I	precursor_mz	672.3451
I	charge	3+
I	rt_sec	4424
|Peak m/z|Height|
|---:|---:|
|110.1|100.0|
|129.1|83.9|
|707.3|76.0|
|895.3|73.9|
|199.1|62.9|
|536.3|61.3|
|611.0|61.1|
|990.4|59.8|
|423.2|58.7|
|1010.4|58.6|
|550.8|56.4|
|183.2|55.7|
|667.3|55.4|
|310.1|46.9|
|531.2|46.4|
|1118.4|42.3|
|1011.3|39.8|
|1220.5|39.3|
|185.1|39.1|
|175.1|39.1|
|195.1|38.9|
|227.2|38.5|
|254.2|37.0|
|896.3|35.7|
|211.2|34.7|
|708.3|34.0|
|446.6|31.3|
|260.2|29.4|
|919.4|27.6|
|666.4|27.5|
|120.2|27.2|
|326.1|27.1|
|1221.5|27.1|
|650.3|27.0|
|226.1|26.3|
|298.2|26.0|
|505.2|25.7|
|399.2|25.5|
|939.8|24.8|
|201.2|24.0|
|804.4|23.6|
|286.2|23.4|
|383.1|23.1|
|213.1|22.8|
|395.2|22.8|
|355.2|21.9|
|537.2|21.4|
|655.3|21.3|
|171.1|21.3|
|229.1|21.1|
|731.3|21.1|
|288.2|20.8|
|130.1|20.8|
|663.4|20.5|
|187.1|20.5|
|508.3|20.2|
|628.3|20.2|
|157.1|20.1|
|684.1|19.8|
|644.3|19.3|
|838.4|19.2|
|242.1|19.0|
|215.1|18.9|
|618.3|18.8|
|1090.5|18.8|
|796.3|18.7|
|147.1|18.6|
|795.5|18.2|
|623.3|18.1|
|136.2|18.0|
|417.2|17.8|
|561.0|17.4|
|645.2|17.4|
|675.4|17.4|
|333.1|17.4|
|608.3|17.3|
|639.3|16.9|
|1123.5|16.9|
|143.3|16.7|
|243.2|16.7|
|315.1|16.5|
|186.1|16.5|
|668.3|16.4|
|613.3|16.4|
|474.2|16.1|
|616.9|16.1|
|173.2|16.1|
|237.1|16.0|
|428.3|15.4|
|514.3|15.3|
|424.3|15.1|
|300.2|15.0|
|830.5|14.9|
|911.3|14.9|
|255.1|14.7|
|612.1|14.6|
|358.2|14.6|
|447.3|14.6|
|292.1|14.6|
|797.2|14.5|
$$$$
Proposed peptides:
#1 HGDIIMKPLDGMGGASIFR (prob. 0.99)
Monoisotopic mass: 2014.0128 Da
Cleavages seen: 14 of 18
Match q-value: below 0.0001
Observed mass: 2014.013 Da
Order not fixed by the main ion series: G14-F18
Interpreted peaks: y1 = 175.1, y6 = 650.3, y7 = 707.3, y8 = 838.4, y9 = 895.3, y10 = 1010.4, y11 = 1123.5, y12 = 1220.5, y12(2+) = 611.0, y18(2+) = 939.8, b2 = 195.1, b3 = 310.1, b4 = 423.2, b5 = 536.3, b6 = 667.3, b7 = 795.5, b10(2+) = 561.0, b12(2+) = 655.3, y1-18 = 157.1, y3-18 = 417.2, y4-17 = 505.2, b3-18 = 292.1, a4 = 395.2, a6 = 639.3, imm(H) = 110.1, imm(F) = 120.2, b4 iso1 = 424.3, b5 iso1 = 537.2, b6 iso1 = 668.3, y7 iso1 = 708.3, y9 iso1 = 896.3, y10 iso1 = 1011.3, y12 iso1 = 1221.5

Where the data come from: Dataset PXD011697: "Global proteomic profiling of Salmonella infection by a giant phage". Sampled organism(s): Salmonella phage SPN3US. Cleavage enzyme: trypsin. For these measurements the instrument was Orbitrap Fusion Lumos. Fragment masses are of low resolution, good to about 0.5 m/z.